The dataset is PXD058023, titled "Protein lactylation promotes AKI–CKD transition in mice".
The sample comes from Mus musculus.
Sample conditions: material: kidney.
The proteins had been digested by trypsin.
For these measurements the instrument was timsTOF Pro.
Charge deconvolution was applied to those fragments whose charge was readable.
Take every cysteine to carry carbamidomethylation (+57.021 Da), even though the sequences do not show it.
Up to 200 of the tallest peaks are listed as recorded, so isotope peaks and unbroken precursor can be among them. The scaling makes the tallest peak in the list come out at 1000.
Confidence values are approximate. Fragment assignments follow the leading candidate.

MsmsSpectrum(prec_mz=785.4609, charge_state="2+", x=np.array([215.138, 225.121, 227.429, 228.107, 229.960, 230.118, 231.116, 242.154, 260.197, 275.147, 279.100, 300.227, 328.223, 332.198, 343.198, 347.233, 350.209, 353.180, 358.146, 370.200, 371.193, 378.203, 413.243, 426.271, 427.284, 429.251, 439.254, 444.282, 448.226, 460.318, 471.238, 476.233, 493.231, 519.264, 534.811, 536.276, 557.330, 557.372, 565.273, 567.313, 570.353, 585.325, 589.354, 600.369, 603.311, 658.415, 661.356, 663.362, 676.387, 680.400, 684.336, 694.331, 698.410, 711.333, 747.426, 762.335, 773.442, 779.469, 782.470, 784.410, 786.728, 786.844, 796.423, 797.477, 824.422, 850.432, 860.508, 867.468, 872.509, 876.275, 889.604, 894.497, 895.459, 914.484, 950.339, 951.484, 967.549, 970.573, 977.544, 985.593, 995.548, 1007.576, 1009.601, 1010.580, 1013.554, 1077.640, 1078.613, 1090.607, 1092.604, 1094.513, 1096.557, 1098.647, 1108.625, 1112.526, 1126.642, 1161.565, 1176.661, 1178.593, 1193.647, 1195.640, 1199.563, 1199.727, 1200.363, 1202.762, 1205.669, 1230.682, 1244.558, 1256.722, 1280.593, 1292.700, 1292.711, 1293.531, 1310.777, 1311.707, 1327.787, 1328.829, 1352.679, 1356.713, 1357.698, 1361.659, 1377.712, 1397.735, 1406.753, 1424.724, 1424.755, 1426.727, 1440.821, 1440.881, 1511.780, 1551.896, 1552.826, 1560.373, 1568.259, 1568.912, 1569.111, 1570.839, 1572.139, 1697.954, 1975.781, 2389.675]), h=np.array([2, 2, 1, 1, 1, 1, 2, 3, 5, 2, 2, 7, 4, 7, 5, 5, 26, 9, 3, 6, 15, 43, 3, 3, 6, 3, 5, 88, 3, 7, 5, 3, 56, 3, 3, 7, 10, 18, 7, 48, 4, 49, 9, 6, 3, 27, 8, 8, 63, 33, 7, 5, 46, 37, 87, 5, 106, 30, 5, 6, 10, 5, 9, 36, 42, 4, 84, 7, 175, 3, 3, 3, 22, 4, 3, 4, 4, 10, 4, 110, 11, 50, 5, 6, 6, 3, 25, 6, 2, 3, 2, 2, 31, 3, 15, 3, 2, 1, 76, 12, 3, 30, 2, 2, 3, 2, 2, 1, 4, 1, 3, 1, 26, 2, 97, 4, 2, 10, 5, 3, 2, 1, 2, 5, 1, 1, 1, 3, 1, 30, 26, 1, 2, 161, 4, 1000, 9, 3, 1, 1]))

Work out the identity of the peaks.
260.197 -> y2, 347.233 -> y3, 444.282 -> y4, 557.372 -> y5, 658.415 -> y6, 773.442 -> y7, 872.509 -> y8, 985.593 -> y9, 1199.727 -> y10, 600.369 -> y10++, 1327.787 -> y11, 1440.881 -> y12, 371.193 -> b3, 585.325 -> b4, 698.410 -> b5, 797.477 -> b6, 1013.554 -> b8, 1126.642 -> b9, 426.271 -> y4-H2O, 225.121 -> b2-H2O, 353.180 -> b3-H2O, 567.313 -> b4-H2O, 680.400 -> b5-H2O, 779.469 -> b6-H2O, 894.497 -> b7-H2O, 995.548 -> b8-H2O, 1108.625 -> b9-H2O, 1205.669 -> b10-H2O, 1292.711 -> b11-H2O, 215.138 -> a2, 343.198 -> a3, 557.330 -> a4, 1098.647 -> a9

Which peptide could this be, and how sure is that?
1) ELQK[+86.0368]LVDTLPSIK (confidence 0.90)

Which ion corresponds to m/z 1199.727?
The peak at m/z 1199.727 belongs to y10, i.e. the last 10 residues (KLVDTLPSIK), charge 1+.

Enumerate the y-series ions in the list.
y2, y3, y4, y5, y6, y7, y8, y9, y10, y11 and y12.